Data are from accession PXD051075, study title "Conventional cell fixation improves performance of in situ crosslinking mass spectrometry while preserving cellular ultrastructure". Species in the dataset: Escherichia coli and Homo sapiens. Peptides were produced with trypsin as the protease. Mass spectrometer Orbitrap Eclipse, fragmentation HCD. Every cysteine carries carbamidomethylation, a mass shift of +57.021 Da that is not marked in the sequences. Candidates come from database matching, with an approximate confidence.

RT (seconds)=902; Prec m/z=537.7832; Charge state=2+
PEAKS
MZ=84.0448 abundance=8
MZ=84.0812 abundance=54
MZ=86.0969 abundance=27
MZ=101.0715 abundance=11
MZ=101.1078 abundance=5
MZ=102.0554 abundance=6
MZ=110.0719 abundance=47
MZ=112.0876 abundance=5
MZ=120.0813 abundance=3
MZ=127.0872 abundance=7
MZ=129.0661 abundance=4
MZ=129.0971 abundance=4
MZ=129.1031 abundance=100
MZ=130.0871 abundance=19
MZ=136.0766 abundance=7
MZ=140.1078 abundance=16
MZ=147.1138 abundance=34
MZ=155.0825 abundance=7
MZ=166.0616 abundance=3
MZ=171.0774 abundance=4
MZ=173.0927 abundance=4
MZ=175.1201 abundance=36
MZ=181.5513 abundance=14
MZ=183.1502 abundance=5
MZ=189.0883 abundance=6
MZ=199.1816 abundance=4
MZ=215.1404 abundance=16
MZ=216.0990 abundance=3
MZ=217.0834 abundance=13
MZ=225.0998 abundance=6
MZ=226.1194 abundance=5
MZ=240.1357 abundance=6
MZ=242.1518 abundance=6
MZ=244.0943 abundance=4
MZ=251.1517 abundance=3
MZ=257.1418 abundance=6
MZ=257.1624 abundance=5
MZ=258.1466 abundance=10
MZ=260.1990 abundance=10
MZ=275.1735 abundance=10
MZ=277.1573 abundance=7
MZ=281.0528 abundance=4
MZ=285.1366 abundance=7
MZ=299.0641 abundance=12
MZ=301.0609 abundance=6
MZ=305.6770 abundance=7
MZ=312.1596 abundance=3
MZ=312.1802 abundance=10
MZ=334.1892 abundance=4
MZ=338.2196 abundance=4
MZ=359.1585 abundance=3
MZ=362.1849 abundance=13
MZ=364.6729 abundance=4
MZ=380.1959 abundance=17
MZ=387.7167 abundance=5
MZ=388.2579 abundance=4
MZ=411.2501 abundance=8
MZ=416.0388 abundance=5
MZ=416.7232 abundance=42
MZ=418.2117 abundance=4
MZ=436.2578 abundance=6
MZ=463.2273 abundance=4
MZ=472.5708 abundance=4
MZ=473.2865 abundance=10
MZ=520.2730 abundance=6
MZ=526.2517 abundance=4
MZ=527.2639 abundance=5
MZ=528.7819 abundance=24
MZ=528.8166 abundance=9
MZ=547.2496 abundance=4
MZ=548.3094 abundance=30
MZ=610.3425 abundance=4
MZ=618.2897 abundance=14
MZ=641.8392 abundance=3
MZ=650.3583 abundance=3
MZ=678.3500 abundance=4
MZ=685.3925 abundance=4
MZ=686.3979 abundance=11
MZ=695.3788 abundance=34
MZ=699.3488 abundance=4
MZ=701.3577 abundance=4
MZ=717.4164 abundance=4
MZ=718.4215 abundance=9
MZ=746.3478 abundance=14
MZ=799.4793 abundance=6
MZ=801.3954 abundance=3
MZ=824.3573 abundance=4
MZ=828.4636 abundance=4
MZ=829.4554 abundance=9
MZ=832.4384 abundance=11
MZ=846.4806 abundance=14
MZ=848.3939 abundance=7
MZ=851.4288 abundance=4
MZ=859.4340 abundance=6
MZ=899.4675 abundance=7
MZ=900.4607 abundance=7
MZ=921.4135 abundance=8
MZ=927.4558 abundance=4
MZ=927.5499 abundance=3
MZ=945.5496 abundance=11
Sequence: EIHFHVHR
Confidence: 0.99
Could also be: none in contention
Modifications: none; Error: -0.0 ppm; Cleavages seen: 6 of 7; Protein: Lysocardiolipin acyltransferase 1 (LCLAT1, Q6UWP7)
Annotated peaks:
- 175.1201: y1
- 312.1802: y2
- 411.2501: y3
- 548.3094: y4
- 695.3788: y5
- 832.4384: y6
- 416.7232: y6^2
- 380.1959: b3
- 527.2639: b4
- 900.4607: b7
- 678.3500: y5-17
- 362.1849: b3-18
- 102.0554: a1
- 215.1404: a2
- 528.7819: prec-18^2
- 84.0448: immonium E-18
- 86.0969: immonium L/I
- 110.0719: immonium H
- 112.0876: immonium R-17
- 120.0813: immonium F